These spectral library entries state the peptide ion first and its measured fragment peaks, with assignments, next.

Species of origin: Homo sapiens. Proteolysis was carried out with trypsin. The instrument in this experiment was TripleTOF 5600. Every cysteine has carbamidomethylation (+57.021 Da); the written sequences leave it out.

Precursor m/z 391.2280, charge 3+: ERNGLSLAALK
657.336: 24% (b6)
657.304: 13%
640.294: 5% (b6-NH3)
639.321: 25% (b6-H2O)
621.308: 4%
602.386: 100% (y6)
584.374: 5% (y6-H2O)
570.302: 23% (b5)
570.277: 18%
552.293: 8% (b5-H2O)
542.300: 10% (a5)
515.355: 24% (y5)
470.227: 6%
457.215: 50% (b4)
439.200: 24% (b4-H2O)
429.218: 10% (a4)
402.267: 65% (y4)
400.200: 4% (b3)
385.226: 12% (precursor-H2O^3)
362.705: 6%
343.189: 8%
331.229: 20% (y3)
329.171: 4% (b6^2)
320.163: 6% (b6-H2O^2)
301.694: 6% (y6^2)
286.144: 4%
271.653: 39%
269.119: 4%
263.142: 6%
262.650: 5%
260.193: 15% (y2)
256.161: 6%
254.133: 4%
201.118: 9%
173.124: 8%
167.029: 6%
149.020: 17%
147.109: 7%
129.099: 5%
86.094: 28% (Imm-L/I)
Assignment confidence: 0.99